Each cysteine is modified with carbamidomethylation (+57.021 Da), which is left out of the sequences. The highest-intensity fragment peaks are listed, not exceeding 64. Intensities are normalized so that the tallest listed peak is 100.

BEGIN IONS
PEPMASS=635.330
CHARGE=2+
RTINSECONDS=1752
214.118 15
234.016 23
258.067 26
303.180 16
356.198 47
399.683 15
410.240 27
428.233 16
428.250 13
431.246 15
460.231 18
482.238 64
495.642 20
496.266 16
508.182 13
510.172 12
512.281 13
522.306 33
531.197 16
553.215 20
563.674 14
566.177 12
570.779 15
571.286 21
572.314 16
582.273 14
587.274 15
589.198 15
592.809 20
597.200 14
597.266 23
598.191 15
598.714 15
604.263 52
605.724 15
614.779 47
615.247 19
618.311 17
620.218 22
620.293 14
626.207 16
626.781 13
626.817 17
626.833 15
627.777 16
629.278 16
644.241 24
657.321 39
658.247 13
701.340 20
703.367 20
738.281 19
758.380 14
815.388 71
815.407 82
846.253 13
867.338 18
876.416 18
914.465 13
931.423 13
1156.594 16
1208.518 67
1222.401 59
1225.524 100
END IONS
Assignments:
y(4)	482.24
y(6) +YL	758.38
y(7) +G	815.41
y(8) +V	914.47
y(11) +GAN	1156.59
b(4)	356.20
b(6) +VG	512.28
prec-NH3++	626.82
Assignment: LGANVGYLGYSR, probability 0.90
Molecular formula: C57H88N16O17 | Matched intensity: 17% | Bonds covered: 5 of 11 | Observed mass: 1268.645 Da | Order taken from the database: G2-N4, Y7-L8, G9-R12

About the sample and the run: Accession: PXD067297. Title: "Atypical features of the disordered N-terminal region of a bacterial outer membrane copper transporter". The sample was obtained from Caulobacter vibrioides NA1000. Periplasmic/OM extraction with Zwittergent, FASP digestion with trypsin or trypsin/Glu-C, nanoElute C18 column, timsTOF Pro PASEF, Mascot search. The sample: strain: NA1000; medium: PYE. enzyme=trypsin. The spectra were recorded on timsTOF Pro.